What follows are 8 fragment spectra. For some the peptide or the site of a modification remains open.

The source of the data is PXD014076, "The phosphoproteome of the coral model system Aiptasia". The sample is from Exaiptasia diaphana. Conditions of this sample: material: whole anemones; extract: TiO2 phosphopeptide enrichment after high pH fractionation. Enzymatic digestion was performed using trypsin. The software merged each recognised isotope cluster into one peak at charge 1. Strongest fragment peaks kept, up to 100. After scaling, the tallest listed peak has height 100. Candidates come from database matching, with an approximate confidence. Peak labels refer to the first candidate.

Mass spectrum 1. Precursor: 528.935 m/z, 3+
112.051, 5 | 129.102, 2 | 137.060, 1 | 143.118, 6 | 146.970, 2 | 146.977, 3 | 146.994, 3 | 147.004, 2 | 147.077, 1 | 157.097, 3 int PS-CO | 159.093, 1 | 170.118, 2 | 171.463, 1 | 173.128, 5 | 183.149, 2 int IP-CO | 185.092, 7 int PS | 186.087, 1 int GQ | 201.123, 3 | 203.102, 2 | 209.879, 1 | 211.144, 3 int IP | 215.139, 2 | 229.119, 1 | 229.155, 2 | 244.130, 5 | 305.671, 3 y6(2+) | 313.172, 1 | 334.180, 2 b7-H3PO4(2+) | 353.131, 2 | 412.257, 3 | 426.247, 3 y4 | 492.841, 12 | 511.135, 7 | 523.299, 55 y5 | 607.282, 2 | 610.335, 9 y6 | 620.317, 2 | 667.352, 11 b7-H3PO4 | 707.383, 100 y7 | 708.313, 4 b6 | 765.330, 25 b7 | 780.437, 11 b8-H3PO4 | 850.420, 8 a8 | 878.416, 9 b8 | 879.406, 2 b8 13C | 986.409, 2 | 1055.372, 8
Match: KNS[Phospho]LGQGIPSPGPPR
Certainty: fairly high

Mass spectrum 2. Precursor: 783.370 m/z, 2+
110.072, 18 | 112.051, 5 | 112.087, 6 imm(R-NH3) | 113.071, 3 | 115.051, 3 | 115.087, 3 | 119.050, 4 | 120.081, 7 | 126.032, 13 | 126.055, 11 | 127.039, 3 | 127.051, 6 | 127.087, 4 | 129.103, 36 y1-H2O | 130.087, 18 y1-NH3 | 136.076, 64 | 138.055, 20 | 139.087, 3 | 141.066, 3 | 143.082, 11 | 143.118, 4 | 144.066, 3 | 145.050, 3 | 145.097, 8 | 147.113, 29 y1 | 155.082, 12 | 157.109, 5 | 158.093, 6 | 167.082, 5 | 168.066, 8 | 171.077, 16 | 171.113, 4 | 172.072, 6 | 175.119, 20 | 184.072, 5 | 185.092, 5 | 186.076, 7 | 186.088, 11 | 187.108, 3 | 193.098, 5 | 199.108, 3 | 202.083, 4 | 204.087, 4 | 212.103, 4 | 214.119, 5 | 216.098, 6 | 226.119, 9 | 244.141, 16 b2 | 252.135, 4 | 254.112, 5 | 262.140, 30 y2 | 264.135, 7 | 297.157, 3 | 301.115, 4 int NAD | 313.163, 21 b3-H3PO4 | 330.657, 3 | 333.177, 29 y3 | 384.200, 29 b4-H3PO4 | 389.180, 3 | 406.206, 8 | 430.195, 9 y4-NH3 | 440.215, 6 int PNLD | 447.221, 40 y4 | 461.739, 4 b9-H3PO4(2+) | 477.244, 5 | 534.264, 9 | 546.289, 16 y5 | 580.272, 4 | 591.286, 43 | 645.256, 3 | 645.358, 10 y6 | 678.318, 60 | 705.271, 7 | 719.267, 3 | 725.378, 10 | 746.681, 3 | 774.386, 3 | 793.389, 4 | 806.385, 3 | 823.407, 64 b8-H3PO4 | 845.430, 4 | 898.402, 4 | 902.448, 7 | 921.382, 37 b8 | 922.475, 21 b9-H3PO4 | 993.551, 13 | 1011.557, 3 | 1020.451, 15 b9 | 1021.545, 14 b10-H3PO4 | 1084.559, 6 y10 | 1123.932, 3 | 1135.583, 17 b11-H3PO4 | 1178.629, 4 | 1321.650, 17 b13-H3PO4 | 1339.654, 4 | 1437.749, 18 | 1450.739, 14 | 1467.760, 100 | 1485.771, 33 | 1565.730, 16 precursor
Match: RSS[Phospho]APNLDVVNADK
Certainty: fairly high
Other possibilities: RS[Phospho]SAPNLDVVNADK (very low)

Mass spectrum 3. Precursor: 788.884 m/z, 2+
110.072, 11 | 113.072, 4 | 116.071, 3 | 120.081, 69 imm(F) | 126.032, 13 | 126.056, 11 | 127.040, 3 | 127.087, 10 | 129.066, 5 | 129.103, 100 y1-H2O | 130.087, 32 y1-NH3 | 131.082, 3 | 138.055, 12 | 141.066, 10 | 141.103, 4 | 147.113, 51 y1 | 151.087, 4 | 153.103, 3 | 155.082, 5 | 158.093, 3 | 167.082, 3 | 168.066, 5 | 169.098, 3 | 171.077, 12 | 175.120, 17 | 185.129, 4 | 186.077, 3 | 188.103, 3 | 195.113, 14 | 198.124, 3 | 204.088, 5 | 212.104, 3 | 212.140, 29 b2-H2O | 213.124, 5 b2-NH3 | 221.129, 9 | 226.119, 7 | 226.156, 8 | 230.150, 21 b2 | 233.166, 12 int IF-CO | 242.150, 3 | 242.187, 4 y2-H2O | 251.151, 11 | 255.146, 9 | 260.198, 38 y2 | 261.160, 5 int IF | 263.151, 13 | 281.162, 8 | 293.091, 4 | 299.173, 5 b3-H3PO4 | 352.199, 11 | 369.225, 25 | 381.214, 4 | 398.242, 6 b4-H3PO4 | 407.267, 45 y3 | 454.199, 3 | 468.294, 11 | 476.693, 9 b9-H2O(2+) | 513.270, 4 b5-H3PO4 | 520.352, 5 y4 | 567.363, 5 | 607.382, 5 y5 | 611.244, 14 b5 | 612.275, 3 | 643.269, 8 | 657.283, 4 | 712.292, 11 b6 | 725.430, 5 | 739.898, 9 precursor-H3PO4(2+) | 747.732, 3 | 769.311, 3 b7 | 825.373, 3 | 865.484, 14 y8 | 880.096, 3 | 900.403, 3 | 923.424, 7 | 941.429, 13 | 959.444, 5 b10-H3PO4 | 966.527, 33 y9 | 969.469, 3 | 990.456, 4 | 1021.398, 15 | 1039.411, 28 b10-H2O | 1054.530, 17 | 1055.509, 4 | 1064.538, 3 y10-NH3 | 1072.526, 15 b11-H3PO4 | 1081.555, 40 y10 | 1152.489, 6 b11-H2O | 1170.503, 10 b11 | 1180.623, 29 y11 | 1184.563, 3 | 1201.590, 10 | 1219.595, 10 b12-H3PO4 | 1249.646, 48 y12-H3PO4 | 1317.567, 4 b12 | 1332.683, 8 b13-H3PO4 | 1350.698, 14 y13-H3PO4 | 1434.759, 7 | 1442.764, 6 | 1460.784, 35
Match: KTS[Phospho]VDTGNSSIFIK
Certainty: high

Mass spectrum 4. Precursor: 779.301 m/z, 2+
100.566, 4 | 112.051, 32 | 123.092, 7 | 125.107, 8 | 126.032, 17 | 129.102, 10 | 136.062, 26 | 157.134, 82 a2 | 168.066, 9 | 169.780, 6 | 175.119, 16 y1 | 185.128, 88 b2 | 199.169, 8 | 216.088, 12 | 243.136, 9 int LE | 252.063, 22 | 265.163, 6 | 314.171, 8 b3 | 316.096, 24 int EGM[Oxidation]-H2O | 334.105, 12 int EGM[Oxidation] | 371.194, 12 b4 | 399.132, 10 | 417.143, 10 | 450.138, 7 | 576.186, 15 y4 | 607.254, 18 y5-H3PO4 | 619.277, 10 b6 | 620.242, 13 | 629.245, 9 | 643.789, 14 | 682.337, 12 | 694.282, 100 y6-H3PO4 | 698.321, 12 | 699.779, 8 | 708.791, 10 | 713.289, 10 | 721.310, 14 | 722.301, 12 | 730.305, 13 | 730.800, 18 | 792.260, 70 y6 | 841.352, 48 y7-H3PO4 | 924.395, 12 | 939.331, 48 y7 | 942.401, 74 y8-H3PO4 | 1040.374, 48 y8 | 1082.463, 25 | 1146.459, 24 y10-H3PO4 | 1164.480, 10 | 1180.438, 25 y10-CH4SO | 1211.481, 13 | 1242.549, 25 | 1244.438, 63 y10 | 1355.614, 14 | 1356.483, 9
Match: ALEGM[Oxidation]TFSESM[Oxidation]S[Phospho]R
Certainty: medium
Other possibilities: ALEGM[Oxidation]TFSES[Phospho]M[Oxidation]SR (very low)

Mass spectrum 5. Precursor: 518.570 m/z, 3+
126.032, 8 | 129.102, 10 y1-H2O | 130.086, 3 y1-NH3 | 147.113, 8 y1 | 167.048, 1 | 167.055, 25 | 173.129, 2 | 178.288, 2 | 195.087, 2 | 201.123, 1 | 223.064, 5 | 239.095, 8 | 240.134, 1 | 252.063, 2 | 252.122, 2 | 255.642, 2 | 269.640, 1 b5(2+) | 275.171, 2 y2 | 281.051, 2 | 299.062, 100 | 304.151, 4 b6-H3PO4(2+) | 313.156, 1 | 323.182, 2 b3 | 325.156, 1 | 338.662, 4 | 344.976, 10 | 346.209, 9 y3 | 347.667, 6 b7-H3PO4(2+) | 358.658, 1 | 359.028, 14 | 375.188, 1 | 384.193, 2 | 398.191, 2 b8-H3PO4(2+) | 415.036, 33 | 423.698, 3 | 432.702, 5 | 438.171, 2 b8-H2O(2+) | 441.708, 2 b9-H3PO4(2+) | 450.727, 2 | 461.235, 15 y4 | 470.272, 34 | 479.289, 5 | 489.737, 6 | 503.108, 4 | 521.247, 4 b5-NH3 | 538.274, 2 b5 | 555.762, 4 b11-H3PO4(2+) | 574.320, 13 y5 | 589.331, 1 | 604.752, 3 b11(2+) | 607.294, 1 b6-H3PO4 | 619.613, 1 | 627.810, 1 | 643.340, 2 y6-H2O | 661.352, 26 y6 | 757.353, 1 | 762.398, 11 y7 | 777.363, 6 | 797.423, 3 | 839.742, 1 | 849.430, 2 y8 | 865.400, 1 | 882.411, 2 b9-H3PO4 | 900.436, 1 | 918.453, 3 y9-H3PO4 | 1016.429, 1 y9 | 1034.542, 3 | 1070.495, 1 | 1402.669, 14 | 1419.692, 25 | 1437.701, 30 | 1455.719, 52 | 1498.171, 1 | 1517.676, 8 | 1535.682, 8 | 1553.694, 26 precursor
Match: KGHSQS[Phospho]STSLDAQK
Certainty: fairly high
Other possibilities: KGHSQSS[Phospho]TSLDAQK (very low)

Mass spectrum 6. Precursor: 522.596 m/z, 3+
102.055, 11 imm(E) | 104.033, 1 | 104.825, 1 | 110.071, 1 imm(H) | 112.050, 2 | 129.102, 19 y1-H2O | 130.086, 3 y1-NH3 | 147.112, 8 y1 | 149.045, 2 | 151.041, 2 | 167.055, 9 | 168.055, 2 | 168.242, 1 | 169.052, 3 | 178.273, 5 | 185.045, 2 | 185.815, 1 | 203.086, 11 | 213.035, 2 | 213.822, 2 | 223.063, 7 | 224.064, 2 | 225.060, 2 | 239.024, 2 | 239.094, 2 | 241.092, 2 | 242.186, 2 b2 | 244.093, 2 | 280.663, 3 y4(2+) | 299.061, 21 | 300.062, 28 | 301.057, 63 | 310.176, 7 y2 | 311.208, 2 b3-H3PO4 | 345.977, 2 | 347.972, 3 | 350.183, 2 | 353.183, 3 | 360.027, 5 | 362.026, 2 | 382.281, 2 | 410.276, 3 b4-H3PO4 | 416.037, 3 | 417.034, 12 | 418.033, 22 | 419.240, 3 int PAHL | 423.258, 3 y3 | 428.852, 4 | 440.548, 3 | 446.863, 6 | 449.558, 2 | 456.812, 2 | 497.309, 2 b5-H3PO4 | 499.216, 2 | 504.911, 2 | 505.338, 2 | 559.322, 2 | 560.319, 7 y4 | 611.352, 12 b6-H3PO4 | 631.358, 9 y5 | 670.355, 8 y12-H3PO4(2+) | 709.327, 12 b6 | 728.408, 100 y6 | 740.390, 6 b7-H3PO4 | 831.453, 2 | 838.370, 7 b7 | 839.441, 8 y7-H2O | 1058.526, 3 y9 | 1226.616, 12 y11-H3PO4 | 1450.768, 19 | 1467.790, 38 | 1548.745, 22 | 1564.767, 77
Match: KIS[Phospho]VSNEPAHLYK
Certainty: fairly high
Other possibilities: KISVS[Phospho]NEPAHLYK (very low)

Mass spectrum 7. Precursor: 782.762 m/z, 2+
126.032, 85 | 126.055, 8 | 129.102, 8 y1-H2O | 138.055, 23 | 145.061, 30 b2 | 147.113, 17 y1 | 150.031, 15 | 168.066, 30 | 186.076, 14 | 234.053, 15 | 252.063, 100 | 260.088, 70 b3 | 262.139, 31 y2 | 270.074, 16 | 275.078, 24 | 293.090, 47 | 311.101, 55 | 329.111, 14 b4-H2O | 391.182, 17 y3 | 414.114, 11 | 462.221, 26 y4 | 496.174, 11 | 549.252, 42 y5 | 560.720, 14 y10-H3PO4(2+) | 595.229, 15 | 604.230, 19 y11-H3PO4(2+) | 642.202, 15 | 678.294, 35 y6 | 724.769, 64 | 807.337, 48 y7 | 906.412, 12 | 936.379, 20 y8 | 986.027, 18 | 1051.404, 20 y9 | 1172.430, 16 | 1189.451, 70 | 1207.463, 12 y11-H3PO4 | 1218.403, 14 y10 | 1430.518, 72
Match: SGDSS[Phospho]DEEESAEDK
Certainty: fairly high
Other possibilities: SGDS[Phospho]SDEEESAEDK (very low)

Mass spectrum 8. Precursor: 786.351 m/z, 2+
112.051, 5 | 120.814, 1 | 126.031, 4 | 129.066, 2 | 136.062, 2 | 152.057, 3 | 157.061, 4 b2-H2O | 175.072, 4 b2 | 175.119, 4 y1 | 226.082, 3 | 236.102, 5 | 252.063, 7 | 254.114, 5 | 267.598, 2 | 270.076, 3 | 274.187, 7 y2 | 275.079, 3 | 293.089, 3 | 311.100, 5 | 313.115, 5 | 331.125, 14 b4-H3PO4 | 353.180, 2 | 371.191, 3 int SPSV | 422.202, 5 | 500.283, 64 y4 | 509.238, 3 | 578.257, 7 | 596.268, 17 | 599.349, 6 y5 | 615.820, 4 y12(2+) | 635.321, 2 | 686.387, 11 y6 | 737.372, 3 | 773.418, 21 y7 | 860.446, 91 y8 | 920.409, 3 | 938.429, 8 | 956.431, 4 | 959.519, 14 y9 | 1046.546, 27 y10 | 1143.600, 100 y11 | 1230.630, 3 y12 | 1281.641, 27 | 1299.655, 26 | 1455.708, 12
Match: SSS[Phospho]SPSVSSSVPEVR
Certainty: fairly high
Other possibilities: SSSS[Phospho]PSVSSSVPEVR (very low)